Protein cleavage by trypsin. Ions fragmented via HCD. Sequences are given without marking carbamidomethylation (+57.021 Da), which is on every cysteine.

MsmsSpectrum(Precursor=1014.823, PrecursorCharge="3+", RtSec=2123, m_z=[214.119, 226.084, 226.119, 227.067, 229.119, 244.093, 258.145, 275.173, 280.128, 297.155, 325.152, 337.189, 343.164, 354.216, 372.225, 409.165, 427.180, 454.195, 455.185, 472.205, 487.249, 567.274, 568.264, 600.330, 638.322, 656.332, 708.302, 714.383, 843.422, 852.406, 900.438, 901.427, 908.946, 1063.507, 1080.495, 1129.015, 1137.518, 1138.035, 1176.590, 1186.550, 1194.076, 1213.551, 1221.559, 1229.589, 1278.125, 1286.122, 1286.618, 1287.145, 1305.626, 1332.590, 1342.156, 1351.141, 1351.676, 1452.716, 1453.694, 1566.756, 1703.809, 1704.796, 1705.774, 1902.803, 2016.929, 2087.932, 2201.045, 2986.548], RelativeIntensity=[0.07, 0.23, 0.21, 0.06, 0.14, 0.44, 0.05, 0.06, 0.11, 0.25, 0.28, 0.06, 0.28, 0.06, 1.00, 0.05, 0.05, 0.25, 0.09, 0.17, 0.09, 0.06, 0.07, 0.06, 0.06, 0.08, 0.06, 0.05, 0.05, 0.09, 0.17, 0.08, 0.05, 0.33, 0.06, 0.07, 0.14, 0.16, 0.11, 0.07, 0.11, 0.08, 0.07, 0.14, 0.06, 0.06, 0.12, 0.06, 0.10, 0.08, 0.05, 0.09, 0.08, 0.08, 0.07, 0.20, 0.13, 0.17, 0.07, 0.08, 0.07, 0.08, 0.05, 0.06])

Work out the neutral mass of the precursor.
It is 3041.447 Da, since (m/z − 1.00728) × 3 gives that value.

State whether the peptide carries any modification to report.
The answer is no.

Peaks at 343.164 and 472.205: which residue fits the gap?
The gap is 129.041, which matches glutamate (E), residue mass 129.043.

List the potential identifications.
ENVELALNNNDIHNFEIYGENLDPQK 0.99

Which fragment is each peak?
{"internal NV": 214.12, "b2-H2O": 226.08, "internal PQ": 226.12, "b2-NH3": 227.07, "internal VE": 229.12, "b2": 244.09, "y2-NH3": 258.15, "y2": 275.17, "b3-H2O": 325.15, "b3": 343.16, "y3-H2O": 354.22, "y3": 372.23, "b4-H2O": 454.20, "b4-NH3": 455.19, "b4": 472.21, "y4": 487.25, "b5-H2O": 567.27, "b5-NH3": 568.26, "y5": 600.33, "b6-H2O": 638.32, "b6": 656.33, "y6": 714.38, "y7": 843.42, "y14++": 852.41, "y8": 900.44, "y15++": 908.95, "y9": 1063.51, "y18++": 1080.50, "y19-NH3++": 1129.02, "y19++": 1137.52, "y10": 1176.59, "y20++": 1194.08, "b21-NH3++": 1213.55, "y21++": 1229.59, "y22++": 1286.12, "y22++ isotope": 1286.62, "y11": 1305.63, "y23-NH3++": 1342.16, "y12": 1452.72, "y13": 1566.76, "y14": 1703.81}

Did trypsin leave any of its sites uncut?
None were missed.

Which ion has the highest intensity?
m/z 372.225 is identified as y3, representing the last 3 residues (PQK), charge 1+.

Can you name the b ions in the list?
b2, b3, b4 and b6.

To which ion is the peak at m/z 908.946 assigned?
For m/z 908.946, the assignment is y15++: the last 15 residues (IHNFEIYGENLDPQK), charge 2+.